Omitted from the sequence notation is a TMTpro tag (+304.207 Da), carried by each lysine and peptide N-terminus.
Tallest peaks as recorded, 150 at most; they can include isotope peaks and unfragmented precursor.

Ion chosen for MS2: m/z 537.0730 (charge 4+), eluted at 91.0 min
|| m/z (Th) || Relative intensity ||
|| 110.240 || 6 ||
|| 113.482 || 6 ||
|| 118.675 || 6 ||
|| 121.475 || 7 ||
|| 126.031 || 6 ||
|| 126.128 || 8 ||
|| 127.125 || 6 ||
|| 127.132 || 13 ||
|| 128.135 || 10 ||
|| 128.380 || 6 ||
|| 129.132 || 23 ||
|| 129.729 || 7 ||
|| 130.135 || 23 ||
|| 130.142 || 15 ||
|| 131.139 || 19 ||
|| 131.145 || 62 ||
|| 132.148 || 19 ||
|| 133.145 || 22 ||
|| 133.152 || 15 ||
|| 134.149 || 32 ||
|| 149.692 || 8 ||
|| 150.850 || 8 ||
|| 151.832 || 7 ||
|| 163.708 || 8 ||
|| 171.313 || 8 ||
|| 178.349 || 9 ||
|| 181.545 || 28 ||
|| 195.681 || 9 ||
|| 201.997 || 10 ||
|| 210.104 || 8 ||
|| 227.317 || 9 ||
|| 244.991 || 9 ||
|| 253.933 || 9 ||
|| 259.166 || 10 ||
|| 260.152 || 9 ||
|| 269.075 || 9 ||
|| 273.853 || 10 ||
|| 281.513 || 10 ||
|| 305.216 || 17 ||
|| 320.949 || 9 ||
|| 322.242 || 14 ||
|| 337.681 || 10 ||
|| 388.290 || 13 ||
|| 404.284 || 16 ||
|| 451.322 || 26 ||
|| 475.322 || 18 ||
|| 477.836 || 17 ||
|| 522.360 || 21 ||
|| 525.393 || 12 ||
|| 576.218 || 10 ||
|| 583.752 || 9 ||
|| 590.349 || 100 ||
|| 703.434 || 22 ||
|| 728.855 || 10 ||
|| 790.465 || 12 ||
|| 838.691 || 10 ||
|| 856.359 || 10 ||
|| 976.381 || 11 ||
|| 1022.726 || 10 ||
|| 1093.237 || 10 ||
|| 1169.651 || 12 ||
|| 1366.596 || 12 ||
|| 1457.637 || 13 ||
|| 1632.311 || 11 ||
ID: VADISGDTQKAK
Match probability: 99%
Other possibilities: -
Formula: C75[13C]21H164N18[15N]6O29; Precursor mass error: +0.3 ppm; Bonds covered: 8 of 11; From protein: Staphylococcal nuclease domain-containing protein 1 (Snd1, Q78PY7); Position in protein: 504-515; Organism: Mus musculus; Neutral mass: 2144.263 Da; Stretches of unproven order: G6-Q9
Assignments: 126.128 is reporter, 127.125 is reporter, 127.132 is reporter, 128.135 is reporter, 129.132 is reporter, 130.135 is reporter, 130.142 is reporter, 131.139 is reporter, 131.145 is reporter, 132.148 is reporter, 133.145 is reporter, 133.152 is reporter, 134.149 is reporter, 305.216 is whole tag, 404.284 is b1, 451.322 is y1, 475.322 is b2, 477.836 is y3++, 522.360 is y2, 590.349 is b3, 703.434 is b4, 790.465 is b5

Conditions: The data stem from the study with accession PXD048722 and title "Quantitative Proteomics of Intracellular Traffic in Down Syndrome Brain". Organism(s): Mus musculus. The sample: strain: Ts65Dn x B6C3F1 offspring; material: cerebral cortex synaptic fraction; extract: Triton-insoluble synaptic fraction. Proteins were digested with trypsin. Tandem mass spectra were obtained on Orbitrap Fusion.